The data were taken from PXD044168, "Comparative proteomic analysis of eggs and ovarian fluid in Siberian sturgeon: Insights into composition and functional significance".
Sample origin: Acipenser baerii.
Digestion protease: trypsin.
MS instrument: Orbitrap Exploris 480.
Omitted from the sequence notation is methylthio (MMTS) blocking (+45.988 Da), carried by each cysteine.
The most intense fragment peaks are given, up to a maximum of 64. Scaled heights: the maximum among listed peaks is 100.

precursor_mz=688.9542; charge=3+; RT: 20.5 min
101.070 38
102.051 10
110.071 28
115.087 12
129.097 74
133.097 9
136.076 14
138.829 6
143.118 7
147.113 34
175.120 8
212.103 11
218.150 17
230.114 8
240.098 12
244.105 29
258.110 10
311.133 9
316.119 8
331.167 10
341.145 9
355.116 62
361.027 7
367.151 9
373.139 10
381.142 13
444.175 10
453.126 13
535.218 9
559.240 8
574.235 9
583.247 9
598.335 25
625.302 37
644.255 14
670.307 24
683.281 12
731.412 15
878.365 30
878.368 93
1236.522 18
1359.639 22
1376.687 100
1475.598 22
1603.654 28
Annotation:
  147.113 y1
  218.150 y2
  367.151 y3
  644.255 y5
  878.365 y7
  583.247 y10++
  1236.522 y11
  683.281 y12++
  373.139 b3
  444.175 b4
  574.235 y10-H2O++
  1475.598 y13-H2O
  1603.654 y14-H2O
  212.103 int. ASA-H2O
  230.114 int. ASA
  101.070 imm Q
  110.071 imm H
  136.076 imm Y
Leading candidate: EDQAQQEASAEPHNYCAK (95%)
PTMs: only the fixed ones
Calculated monoisotopic mass: 2063.8313 Da
Mass error: +4.6 ppm
Share of listed intensity explained: 33%
Cleavages seen: 10 of 17
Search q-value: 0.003
Precursor neutral mass: 2063.841 Da
Specificity: one end was not made by the enzyme